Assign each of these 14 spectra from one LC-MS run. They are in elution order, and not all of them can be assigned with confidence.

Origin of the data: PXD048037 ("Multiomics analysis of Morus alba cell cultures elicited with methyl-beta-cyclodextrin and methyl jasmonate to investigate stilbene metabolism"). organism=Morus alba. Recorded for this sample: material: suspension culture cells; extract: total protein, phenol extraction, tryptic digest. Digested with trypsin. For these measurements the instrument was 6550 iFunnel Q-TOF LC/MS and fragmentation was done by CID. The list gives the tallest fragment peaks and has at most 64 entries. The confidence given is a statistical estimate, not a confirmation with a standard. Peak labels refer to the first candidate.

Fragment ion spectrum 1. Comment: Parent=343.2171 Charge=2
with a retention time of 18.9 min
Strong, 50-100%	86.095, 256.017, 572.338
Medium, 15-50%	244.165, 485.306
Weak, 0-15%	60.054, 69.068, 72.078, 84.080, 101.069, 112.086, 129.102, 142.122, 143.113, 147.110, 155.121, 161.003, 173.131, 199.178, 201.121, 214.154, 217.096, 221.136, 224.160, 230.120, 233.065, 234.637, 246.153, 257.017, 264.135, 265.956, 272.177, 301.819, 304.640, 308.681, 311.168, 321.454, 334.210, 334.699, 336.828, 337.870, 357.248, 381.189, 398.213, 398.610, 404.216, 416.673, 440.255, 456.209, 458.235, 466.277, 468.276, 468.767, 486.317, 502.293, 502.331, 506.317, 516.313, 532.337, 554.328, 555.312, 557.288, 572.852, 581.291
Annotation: -
First choice: none found

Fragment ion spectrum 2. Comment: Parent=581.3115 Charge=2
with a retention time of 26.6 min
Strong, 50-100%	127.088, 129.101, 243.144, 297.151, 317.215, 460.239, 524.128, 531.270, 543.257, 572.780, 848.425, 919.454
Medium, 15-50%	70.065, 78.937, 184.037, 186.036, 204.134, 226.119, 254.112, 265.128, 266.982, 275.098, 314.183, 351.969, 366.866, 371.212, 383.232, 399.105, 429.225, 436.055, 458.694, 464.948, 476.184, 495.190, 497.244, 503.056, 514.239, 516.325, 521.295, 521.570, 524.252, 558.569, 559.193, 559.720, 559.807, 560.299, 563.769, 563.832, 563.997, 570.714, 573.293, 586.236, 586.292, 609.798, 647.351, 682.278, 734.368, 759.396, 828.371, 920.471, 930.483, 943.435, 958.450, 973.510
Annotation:
y2 204.13
y3 317.22
y6 647.35
y8 848.43
y9 919.45
y9^2+ 460.24
b2 243.14
b3 314.18
y1-H2O 129.10
b2-NH3 226.12
b3-NH3 297.15
b5-H2O 497.24
b8-NH3 828.37
First choice: AK[Carbamyl]ANSMAQLGK
Chance of being right: 85%

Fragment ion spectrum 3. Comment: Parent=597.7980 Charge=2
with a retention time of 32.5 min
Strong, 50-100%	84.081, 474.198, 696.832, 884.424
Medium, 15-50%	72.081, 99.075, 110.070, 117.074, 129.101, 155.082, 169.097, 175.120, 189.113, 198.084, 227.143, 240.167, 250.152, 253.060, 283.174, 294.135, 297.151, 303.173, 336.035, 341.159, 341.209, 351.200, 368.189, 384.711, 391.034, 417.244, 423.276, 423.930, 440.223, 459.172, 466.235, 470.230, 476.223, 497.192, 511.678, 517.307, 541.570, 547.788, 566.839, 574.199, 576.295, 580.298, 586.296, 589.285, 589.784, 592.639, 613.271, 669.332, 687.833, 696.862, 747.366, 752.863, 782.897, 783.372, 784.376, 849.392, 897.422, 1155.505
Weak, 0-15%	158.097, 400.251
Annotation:
y1 175.12
y2 303.17
y6 783.37
y7 884.42
y9^2+ 547.79
b2 198.08
a3 283.17
p-NH3^2+ 589.29
immonium V 72.08
immonium H 110.07
p-NH3^2+ isotope 589.78
First choice: [Carbamyl]-GPITDEVHQR
Chance of being right: 45%

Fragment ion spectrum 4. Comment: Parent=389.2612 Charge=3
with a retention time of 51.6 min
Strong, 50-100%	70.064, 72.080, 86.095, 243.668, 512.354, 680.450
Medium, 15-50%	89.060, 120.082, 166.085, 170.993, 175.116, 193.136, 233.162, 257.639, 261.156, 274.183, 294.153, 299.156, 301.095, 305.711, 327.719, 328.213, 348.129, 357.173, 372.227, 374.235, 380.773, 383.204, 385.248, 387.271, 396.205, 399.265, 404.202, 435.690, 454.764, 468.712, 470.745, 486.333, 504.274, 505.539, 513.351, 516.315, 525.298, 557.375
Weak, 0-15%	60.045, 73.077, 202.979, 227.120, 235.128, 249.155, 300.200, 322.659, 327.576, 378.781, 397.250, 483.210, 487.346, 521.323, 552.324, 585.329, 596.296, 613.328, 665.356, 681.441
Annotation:
y1 175.12
y2 274.18
y3 387.27
y4 486.33
y4^2+ 243.67
y5 557.38
y6^2+ 327.72
b2 300.20
b3 399.27
b4 512.35
b6 680.45
immonium P 70.06
immonium V 72.08
immonium L/I 86.10
First choice: K[Carbamyl]KVLPAVIVR
Chance of being right: 80%
Alternative assignments: KK[Carbamyl]VLPAVIVR 10%

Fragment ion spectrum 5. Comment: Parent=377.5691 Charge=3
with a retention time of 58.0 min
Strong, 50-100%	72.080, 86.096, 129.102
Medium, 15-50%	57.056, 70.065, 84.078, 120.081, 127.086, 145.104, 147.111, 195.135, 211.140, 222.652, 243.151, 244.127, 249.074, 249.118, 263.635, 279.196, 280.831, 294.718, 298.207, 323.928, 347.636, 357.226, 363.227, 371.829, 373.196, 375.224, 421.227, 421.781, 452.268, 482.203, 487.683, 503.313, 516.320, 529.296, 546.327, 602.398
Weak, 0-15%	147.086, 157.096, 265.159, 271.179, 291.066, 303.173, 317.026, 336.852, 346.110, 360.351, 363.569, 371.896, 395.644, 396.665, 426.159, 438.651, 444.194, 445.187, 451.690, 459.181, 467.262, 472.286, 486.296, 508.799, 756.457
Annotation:
y1 147.11
y3 375.22
y4 546.33
y6 756.46
y7^2+ 452.27
y8^2+ 516.32
b4 472.29
y1-H2O 129.10
y2-H2O 244.13
y4-NH3 529.30
b3-H2O 357.23
p-NH3^3+ 371.90
immonium P 70.07
immonium V 72.08
immonium L/I 86.10
immonium F 120.08
First choice: VKFPIK[Carbamyl]LDK
Chance of being right: 90%

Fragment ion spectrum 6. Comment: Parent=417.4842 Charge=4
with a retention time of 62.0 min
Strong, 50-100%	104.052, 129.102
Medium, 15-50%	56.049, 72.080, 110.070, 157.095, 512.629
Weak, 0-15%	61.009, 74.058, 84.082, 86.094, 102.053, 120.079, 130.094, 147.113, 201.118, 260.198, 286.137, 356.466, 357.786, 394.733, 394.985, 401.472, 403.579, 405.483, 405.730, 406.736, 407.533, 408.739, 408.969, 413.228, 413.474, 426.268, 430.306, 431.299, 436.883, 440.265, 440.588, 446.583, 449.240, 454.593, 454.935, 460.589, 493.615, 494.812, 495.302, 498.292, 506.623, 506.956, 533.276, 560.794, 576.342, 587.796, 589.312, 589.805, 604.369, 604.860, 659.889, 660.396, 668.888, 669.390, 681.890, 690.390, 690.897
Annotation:
y1 147.11
y2 260.20
y4 430.31
y8^2+ 494.81
y9^2+ 576.34
y11^2+ 690.39
y12^3+ 493.62
y13^3+ 512.63
b11^3+ 436.88
y1-H2O 129.10
y11-NH3^2+ 681.89
p-NH3^4+ 413.23
immonium V 72.08
immonium K-NH3 84.08
immonium L/I 86.09
immonium M 104.05
immonium H 110.07
y11^2+ isotope 690.90
First choice: MGVEVYHHLK[Carbamyl]AVIK
Chance of being right: 65%
Alternative assignments: [Carbamyl]-MGVEVYHHLKAVIK 20%

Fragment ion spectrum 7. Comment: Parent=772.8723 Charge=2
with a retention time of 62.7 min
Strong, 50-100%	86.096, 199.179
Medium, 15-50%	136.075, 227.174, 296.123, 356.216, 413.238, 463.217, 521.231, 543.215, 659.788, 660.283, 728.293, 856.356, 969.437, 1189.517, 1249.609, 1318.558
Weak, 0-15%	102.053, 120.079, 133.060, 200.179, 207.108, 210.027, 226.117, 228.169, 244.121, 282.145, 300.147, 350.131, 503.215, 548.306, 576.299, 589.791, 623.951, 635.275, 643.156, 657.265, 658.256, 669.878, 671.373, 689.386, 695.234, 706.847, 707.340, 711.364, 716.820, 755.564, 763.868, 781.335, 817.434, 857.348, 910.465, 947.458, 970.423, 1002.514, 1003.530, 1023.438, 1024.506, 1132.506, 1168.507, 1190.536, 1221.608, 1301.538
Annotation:
y8 969.44
y9 1132.51
y10 1189.52
y11 1318.56
y11^2+ 659.79
b2 227.17
b3 356.22
b4 413.24
b5 576.30
y11-NH3 1301.54
b8-NH3 947.46
a2 199.18
a5 548.31
p-H2O^2+ 763.87
EGY internal 350.13
IEGY internal 463.22
immonium L/I 86.10
immonium E 102.05
immonium Y 136.08
First choice: LIEGYEKMSPAER with a sodium ion in place of a proton (+21.982 Da); the site is not settled
Chance of being right: 40%

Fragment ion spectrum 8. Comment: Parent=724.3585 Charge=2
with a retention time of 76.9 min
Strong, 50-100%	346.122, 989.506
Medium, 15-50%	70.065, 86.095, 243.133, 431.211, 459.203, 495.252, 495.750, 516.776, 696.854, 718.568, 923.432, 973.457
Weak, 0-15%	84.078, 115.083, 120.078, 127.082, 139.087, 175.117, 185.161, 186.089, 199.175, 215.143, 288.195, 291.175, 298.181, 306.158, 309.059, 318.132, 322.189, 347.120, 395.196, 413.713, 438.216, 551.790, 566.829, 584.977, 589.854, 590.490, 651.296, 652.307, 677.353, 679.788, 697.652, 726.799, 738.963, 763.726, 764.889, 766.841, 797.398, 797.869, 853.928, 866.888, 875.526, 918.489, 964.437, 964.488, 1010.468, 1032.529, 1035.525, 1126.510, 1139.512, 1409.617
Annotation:
y1 175.12
y2 322.19
y5 651.30
y8 989.51
y8^2+ 495.25
y9^2+ 551.79
b3 346.12
b4 459.20
b7 797.40
b10 1126.51
y7-NH3^2+ 438.22
a3 318.13
a4 431.21
EI internal 243.13
immonium P 70.07
immonium L/I 86.10
immonium F 120.08
y8^2+ isotope 495.75
First choice: TDEIPQIVN[Deamidated]DFR
Chance of being right: 35%

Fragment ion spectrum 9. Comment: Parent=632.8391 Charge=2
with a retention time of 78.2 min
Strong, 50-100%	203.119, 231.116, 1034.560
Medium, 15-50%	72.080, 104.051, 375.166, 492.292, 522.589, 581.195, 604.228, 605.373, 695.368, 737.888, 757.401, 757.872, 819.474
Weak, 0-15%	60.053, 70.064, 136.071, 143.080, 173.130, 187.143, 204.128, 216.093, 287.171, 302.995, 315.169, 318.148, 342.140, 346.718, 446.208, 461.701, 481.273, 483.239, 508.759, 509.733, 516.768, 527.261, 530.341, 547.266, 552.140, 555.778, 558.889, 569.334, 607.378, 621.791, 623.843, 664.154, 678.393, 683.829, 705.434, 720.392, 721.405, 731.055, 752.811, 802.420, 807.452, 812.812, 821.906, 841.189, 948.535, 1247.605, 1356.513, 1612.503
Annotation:
y4 492.29
y6 720.39
y7 819.47
y10 1034.56
b2 231.12
b3 318.15
b4 375.17
b5 446.21
b6-H2O 527.26
a2 203.12
p-H2O^2+ 623.84
immonium V 72.08
immonium M 104.05
First choice: MVSGAVD[Methyl]VGLFR
Chance of being right: 85%

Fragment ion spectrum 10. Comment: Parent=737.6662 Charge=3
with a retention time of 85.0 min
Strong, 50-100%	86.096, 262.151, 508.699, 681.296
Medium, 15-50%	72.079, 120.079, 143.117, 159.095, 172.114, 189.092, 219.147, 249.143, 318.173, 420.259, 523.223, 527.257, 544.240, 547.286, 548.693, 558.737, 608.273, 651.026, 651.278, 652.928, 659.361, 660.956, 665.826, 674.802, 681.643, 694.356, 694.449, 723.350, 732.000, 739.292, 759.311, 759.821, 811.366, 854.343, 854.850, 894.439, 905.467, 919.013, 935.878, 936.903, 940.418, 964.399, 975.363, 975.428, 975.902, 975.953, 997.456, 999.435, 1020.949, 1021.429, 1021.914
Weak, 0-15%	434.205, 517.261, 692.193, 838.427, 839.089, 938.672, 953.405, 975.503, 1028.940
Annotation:
y2 262.15
y3^2+ 189.09
y4 434.21
y5 547.29
y6 694.36
y9 997.46
y12^2+ 674.80
y15^2+ 854.34
y16^2+ 935.88
y17^2+ 964.40
y18^2+ 1020.95
a2 143.12
p-NH3^3+ 732.00
immonium V 72.08
immonium L/I 86.10
immonium F 120.08
y15^2+ isotope 854.85
First choice: GILGYTEEDVVSTDFIGDSR, carrying a potassium ion in place of a proton (+37.956 Da) at an undetermined site
Chance of being right: 90%

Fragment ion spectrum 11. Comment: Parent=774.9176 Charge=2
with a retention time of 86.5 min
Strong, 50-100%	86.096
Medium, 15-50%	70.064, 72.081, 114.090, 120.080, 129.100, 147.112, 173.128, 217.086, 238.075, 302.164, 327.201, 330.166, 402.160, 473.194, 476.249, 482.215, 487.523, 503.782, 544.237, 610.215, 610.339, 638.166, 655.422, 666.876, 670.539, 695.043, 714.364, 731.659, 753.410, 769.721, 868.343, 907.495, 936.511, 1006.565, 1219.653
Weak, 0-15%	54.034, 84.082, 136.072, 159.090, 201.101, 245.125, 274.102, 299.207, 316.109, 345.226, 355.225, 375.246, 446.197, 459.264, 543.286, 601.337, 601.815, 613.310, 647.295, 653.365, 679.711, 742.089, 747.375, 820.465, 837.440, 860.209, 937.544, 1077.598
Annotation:
y1 147.11
y6 837.44
y7 936.51
y10 1219.65
y10^2+ 610.34
y11^2+ 666.88
b2 217.09
b3 330.17
b6 613.31
y1-H2O 129.10
y10-H2O^2+ 601.34
y10-NH3^2+ 601.82
a3 302.16
immonium P 70.06
immonium V 72.08
immonium L/I 86.10
immonium Y 136.07
First choice: TDLPSVVEK[Carbamyl]YLNK
Chance of being right: 35%

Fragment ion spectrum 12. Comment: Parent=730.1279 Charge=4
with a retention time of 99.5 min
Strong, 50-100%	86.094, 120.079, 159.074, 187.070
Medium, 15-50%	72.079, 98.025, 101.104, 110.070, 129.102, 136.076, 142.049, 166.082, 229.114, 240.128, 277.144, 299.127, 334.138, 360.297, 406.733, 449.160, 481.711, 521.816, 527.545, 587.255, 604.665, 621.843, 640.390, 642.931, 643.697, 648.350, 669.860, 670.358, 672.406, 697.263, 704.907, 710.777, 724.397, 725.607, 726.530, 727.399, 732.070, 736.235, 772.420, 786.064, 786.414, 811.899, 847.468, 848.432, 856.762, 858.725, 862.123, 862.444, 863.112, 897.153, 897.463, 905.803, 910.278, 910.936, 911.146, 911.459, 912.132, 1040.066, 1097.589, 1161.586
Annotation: -
First choice: unassigned

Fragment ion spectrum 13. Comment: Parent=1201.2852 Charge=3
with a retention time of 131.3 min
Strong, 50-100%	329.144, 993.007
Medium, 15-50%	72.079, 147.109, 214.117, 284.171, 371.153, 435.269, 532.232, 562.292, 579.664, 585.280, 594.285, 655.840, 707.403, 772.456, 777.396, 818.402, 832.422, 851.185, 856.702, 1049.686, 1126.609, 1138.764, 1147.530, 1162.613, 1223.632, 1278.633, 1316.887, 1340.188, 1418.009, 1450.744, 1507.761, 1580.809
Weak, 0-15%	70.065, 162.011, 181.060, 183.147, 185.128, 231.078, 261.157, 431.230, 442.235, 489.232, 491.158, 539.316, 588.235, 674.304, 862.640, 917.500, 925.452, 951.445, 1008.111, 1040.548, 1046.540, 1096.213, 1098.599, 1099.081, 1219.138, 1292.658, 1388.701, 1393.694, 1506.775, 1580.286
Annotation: -
First choice: not identified

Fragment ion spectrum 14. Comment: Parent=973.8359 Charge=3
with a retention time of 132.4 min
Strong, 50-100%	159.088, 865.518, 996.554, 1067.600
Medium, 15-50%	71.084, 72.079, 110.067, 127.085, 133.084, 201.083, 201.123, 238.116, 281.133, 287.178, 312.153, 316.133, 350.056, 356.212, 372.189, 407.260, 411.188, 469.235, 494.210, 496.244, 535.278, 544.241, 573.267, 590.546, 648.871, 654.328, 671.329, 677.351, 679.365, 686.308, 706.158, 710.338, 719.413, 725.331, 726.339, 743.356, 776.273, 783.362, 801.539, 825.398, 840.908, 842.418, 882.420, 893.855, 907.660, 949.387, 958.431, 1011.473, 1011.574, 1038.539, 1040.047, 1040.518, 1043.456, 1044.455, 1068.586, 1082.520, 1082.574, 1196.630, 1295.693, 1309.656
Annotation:
y3 407.26
y7 865.52
y8 996.55
y9 1067.60
y10 1196.63
y11 1295.69
b6 671.33
b7 842.42
b9 1038.54
b12 1309.66
b4-H2O 411.19
b7-NH3 825.40
PTFLFL internal 719.41
immonium V 72.08
immonium W 159.09
First choice: VDVDELK[Carbamyl]PVAAEWEVEAMPTFLFLK
Chance of being right: 40%